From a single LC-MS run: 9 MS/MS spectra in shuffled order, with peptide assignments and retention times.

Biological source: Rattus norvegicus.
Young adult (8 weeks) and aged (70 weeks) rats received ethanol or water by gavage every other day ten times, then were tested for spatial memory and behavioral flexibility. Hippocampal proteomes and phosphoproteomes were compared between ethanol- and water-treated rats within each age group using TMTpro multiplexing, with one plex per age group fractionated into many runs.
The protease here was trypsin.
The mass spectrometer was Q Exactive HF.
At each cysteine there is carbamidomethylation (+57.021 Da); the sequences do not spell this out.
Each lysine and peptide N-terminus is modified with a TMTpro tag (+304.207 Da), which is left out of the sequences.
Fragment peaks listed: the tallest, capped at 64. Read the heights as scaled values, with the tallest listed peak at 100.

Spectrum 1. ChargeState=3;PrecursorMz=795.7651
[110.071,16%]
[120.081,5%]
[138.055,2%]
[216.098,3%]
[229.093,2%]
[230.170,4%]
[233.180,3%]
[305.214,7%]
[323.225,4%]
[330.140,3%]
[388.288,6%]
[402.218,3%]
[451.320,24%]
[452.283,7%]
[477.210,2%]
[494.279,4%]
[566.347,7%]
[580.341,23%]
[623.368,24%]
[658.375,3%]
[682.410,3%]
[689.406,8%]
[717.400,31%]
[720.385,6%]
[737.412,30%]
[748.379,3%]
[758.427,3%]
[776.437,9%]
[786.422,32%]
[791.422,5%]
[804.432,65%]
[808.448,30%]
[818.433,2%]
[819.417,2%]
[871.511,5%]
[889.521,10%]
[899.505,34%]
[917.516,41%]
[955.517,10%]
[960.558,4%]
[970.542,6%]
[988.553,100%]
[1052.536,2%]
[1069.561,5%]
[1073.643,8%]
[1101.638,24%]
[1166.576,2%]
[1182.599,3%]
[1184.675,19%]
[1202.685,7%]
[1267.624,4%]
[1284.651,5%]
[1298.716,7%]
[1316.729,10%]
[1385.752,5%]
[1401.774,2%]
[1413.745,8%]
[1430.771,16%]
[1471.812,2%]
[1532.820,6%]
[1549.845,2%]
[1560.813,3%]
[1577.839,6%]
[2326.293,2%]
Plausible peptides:
1. FQHSLAITNNFANGDK (confidence 99%)
Peak labels: 451.320 = y1, 566.347 = y2, 623.368 = y3, 737.412 = y4, 808.448 = y5, 955.517 = y6, 1069.561 = y7, 1284.651 = y9, 452.283 = b1, 580.341 = b2, 717.400 = b3, 804.432 = b4, 917.516 = b5, 988.553 = b6, 1101.638 = b7, 1202.685 = b8, 1316.729 = b9, 1430.771 = b10, 1577.839 = b11, 720.385 = y4-NH3, 1052.536 = y7-NH3, 1166.576 = y8-NH3, 1267.624 = y9-NH3, 786.422 = b4-H2O, 899.505 = b5-H2O, 970.542 = b6-H2O, 1184.675 = b8-H2O, 1298.716 = b9-H2O, 1413.745 = b10-NH3, 1560.813 = b11-NH3, 689.406 = a3, 776.437 = a4, 889.521 = a5, 960.558 = a6, 1073.643 = a7, 1549.845 = a11, 216.098 = internal TN, 229.093 = internal NN, 330.140 = internal TNN, 477.210 = internal TNNF, 110.071 = imm(H), 120.081 = imm(F), 305.214 = whole tag
RT: 61.0 min

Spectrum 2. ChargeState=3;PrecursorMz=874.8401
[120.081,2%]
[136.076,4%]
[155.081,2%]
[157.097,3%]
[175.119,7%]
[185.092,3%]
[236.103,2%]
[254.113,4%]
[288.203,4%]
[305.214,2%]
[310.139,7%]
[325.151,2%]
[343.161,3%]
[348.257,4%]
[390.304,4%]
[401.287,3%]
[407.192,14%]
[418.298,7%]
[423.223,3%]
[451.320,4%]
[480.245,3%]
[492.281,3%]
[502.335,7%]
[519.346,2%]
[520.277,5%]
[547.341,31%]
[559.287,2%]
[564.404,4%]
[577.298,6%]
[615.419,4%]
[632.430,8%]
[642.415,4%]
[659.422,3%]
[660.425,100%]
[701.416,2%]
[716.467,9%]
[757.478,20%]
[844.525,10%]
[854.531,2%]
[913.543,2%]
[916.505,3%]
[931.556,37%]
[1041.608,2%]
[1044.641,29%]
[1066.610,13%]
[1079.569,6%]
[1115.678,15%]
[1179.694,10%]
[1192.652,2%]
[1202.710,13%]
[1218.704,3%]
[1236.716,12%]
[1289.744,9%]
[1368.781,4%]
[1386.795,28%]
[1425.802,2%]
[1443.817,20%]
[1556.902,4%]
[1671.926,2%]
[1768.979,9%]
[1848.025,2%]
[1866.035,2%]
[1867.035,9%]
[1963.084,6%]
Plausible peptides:
1. IELPPPDLGPSSALSQTLTLLR (confidence 99%)
Peak labels: 175.119 = y1, 288.203 = y2, 401.287 = y3, 502.335 = y4, 615.419 = y5, 716.467 = y6, 844.525 = y7, 931.556 = y8, 1044.641 = y9, 1115.678 = y10, 1202.710 = y11, 1289.744 = y12, 1386.795 = y13, 1443.817 = y14, 1556.902 = y15, 1671.926 = y16, 1768.979 = y17, 1866.035 = y18, 1963.084 = y19, 418.298 = b1, 547.341 = b2, 660.425 = b3, 757.478 = b4, 854.531 = b5, 1066.610 = b7, 1179.694 = b8, 1236.716 = b9, 913.543 = y8-H2O, 1368.781 = y13-H2O, 1425.802 = y14-H2O, 1848.025 = y18-H2O, 642.415 = b3-H2O, 1218.704 = b9-H2O, 390.304 = a1, 519.346 = a2, 632.430 = a3, 155.081 = internal GP, 157.097 = internal PS-CO, 185.092 = internal PS, 310.139 = internal PPD, 343.161 = internal PSSA, 407.192 = internal PPPD, 423.223 = internal PPDL, 480.245 = internal PPDLG, 520.277 = internal PPPDL, 577.298 = internal PPPDLG, 305.214 = whole tag
RT: 103.9 min

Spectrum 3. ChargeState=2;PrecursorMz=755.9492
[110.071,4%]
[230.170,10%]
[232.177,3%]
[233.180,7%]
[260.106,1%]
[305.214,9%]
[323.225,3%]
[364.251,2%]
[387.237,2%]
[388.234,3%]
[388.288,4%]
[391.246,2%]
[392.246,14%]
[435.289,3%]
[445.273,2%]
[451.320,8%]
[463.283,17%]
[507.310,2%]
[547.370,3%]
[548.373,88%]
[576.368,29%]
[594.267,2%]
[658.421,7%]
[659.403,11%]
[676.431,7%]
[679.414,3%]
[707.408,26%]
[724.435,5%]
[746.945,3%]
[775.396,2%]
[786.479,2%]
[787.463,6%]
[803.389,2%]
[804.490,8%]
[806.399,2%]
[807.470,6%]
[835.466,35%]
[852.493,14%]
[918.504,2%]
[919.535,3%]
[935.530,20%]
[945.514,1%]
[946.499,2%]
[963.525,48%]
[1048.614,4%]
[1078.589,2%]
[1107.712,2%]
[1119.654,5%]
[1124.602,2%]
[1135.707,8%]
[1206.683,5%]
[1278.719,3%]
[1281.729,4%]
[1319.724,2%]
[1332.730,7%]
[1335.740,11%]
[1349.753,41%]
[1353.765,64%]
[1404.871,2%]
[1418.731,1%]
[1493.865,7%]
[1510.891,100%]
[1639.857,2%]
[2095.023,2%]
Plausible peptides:
1. SALMQQPK (confidence 99%)
Peak labels: 451.320 = y1, 548.373 = y2, 676.431 = y3, 804.490 = y4, 935.530 = y5, 1048.614 = y6, 1119.654 = y7, 392.246 = b1, 463.283 = b2, 576.368 = b3, 707.408 = b4, 835.466 = b5, 963.525 = b6, 658.421 = y3-H2O, 659.403 = y3-NH3, 786.479 = y4-H2O, 787.463 = y4-NH3, 918.504 = y5-NH3, 445.273 = b2-H2O, 945.514 = b6-H2O, 946.499 = b6-NH3, 364.251 = a1, 435.289 = a2, 679.414 = a4, 807.470 = a5, 746.945 = parent-H2O++, 1510.891 = parent, 260.106 = internal MQ, 305.214 = whole tag
RT: 45.7 min

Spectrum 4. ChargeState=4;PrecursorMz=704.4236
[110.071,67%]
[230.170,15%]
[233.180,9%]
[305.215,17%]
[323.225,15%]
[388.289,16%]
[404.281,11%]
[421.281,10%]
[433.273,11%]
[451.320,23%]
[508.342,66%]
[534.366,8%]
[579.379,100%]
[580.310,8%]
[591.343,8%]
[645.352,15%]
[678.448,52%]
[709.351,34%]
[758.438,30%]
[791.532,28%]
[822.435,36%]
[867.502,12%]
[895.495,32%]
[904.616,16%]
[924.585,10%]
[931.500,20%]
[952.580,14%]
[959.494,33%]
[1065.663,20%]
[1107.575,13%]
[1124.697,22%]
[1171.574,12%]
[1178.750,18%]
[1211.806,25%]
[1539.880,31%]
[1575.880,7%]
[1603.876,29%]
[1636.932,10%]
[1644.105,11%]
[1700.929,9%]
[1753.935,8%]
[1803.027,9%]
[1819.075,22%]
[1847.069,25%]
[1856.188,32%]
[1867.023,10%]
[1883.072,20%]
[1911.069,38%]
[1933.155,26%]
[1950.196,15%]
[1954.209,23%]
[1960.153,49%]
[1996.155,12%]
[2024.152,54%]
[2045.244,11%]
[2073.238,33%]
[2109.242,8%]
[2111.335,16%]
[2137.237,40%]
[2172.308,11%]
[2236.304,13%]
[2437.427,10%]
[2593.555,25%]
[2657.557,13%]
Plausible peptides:
1. QM(+15.99)ELHPDKPPILLVAGK (confidence 99%)
Peak labels: 451.320 = y1, 508.342 = y2, 579.379 = y3, 678.448 = y4, 791.532 = y5, 904.616 = y6, 1211.806 = y9, 1644.105 = y10, 1856.188 = y12, 433.273 = b1, 580.310 = b2, 709.351 = b3, 822.435 = b4, 959.494 = b5, 1171.574 = b7, 1603.876 = b8, 1700.929 = b9, 1911.069 = b11, 2024.152 = b12, 2137.237 = b13, 2236.304 = b14, 645.352 = b3-CH4SO, 758.438 = b4-CH4SO, 895.495 = b5-CH4SO, 1107.575 = b7-CH4SO, 1539.880 = b8-CH4SO, 1636.932 = b9-CH4SO, 1847.069 = b11-CH4SO, 1960.153 = b12-CH4SO, 2073.238 = b13-CH4SO, 2172.308 = b14-CH4SO, 931.500 = a5, 1575.880 = a8, 1883.072 = a11, 1996.155 = a12, 2109.242 = a13, 421.281 = internal PPIL, 534.366 = internal PPILL, 952.580 = internal PDKPPI, 110.071 = imm(H), 305.215 = whole tag
RT: 67.2 min

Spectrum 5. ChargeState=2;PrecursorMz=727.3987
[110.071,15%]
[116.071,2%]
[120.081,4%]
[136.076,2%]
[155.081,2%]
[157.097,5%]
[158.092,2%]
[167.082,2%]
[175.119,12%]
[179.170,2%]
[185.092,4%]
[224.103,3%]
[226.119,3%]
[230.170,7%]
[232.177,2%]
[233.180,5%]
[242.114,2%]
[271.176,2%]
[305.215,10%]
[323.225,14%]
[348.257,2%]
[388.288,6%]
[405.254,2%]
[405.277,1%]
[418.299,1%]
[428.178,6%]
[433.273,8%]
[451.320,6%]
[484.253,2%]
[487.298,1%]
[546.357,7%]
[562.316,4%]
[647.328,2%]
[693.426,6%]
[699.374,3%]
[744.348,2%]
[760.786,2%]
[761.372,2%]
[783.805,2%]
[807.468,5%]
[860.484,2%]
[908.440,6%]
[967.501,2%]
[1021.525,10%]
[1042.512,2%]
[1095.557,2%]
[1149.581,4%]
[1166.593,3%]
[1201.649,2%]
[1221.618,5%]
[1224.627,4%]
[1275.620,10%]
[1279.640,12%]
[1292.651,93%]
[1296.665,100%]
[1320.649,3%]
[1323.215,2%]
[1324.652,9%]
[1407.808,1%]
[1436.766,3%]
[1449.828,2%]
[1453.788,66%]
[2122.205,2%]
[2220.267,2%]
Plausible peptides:
1. QLFNCQALR (confidence 99%)
Peak labels: 175.119 = y1, 487.298 = y4, 647.328 = y5, 761.372 = y6, 908.440 = y7, 1021.525 = y8, 433.273 = b1, 546.357 = b2, 693.426 = b3, 807.468 = b4, 967.501 = b5, 1095.557 = b6, 1166.593 = b7, 158.092 = y1-NH3, 271.176 = y2-NH3, 744.348 = y6-NH3, 405.277 = a1, 1453.788 = parent, 120.081 = imm(F), 305.215 = whole tag
RT: 58.2 min

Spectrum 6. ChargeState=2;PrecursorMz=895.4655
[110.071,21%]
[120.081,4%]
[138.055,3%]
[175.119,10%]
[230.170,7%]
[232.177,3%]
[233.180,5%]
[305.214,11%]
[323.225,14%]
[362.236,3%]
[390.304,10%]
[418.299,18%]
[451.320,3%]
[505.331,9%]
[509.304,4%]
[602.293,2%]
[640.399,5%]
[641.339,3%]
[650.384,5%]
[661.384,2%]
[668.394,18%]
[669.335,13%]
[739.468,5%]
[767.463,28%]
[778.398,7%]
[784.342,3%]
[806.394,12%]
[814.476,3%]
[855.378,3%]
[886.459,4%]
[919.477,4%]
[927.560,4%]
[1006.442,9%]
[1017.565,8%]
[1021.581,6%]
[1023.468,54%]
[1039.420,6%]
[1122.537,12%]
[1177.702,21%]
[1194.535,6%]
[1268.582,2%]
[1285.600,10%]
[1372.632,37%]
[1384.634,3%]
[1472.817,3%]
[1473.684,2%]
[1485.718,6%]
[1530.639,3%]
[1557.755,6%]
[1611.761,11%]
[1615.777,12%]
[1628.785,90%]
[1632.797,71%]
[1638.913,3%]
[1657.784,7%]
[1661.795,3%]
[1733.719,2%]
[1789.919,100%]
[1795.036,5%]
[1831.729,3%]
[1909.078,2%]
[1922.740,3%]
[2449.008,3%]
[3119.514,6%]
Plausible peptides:
1. ISYVPAASFQSCR (confidence 99%)
Peak labels: 175.119 = y1, 784.342 = y6, 855.378 = y7, 1023.468 = y9, 1122.537 = y10, 1285.600 = y11, 1372.632 = y12, 418.299 = b1, 505.331 = b2, 668.394 = b3, 767.463 = b4, 1006.442 = y9-NH3, 1268.582 = y11-NH3, 650.384 = b3-H2O, 390.304 = a1, 640.399 = a3, 739.468 = a4, 886.459 = parent-H2O++, 1789.919 = parent, 602.293 = internal PAASFQ, 120.081 = imm(F), 305.214 = whole tag
RT: 64.7 min

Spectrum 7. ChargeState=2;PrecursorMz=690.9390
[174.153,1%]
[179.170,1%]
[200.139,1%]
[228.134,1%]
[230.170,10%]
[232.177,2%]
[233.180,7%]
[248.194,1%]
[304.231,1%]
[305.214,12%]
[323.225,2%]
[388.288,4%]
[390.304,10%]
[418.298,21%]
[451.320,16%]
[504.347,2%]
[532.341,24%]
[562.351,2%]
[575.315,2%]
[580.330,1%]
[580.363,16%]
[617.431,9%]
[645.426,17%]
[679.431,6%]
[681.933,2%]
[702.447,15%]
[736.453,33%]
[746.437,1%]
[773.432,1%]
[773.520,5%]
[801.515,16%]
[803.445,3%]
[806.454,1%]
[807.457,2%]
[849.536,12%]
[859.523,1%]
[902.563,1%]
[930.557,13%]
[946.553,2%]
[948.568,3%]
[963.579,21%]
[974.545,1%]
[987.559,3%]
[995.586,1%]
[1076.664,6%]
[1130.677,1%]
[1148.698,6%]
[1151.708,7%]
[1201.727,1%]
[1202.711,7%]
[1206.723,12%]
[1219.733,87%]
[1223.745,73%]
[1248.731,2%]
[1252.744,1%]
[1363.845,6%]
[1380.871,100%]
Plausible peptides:
1. LNIGVEK (confidence 99%)
Peak labels: 451.320 = y1, 580.363 = y2, 679.431 = y3, 736.453 = y4, 849.536 = y5, 963.579 = y6, 418.298 = b1, 532.341 = b2, 645.426 = b3, 702.447 = b4, 801.515 = b5, 930.557 = b6, 562.351 = y2-H2O, 946.553 = y6-NH3, 390.304 = a1, 504.347 = a2, 617.431 = a3, 773.520 = a5, 902.563 = a6, 681.933 = parent-H2O++, 1380.871 = parent, 305.214 = whole tag
RT: 61.6 min

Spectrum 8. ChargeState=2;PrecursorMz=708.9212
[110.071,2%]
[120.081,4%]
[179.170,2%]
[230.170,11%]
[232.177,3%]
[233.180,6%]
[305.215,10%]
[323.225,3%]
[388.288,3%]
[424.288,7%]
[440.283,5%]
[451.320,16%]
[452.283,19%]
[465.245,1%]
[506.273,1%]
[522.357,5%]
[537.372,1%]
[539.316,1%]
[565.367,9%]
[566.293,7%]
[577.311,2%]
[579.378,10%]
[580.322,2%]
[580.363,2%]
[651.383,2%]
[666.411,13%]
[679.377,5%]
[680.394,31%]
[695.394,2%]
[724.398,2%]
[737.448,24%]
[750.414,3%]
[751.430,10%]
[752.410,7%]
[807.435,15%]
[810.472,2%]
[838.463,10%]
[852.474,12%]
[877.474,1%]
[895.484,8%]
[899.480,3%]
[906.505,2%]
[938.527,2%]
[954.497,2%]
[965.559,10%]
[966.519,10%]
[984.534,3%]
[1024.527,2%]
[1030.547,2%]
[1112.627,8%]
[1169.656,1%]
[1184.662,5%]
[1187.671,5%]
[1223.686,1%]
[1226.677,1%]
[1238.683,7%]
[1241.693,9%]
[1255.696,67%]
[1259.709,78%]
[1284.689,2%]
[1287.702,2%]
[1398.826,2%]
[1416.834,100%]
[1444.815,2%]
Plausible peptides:
1. FLDASGAK (confidence 99%)
Peak labels: 451.320 = y1, 522.357 = y2, 579.378 = y3, 666.411 = y4, 737.448 = y5, 852.474 = y6, 965.559 = y7, 452.283 = b1, 565.367 = b2, 680.394 = b3, 751.430 = b4, 838.463 = b5, 895.484 = b6, 966.519 = b7, 877.474 = b6-H2O, 424.288 = a1, 537.372 = a2, 810.472 = a5, 938.527 = a7, 1416.834 = parent, 120.081 = imm(F), 305.215 = whole tag
RT: 58.6 min

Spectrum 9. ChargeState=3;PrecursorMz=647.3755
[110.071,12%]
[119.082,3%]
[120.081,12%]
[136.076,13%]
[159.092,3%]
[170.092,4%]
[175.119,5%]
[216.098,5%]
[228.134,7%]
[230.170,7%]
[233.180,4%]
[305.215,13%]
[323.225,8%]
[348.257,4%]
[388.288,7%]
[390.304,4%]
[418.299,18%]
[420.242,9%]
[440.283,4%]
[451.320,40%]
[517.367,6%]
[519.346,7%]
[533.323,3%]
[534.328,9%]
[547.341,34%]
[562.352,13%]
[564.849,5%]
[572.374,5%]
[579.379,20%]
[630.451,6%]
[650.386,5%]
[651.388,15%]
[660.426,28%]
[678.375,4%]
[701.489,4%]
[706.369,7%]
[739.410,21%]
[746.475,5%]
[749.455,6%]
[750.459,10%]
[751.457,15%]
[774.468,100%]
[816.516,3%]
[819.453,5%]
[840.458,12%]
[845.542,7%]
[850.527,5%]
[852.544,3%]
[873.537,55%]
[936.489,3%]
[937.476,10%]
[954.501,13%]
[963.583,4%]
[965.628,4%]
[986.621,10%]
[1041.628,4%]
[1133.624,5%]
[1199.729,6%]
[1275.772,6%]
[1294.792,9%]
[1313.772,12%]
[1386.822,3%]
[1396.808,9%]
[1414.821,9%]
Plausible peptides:
1. IEINVLNTCQK (confidence 99%)
Peak labels: 451.320 = y1, 579.379 = y2, 739.410 = y3, 840.458 = y4, 954.501 = y5, 418.299 = b1, 547.341 = b2, 660.426 = b3, 774.468 = b4, 873.537 = b5, 986.621 = b6, 562.352 = y2-NH3, 936.489 = y5-H2O, 937.476 = y5-NH3, 390.304 = a1, 519.346 = a2, 746.475 = a4, 845.542 = a5, 216.098 = internal NT, 228.134 = internal IN, 305.215 = whole tag
RT: 74.9 min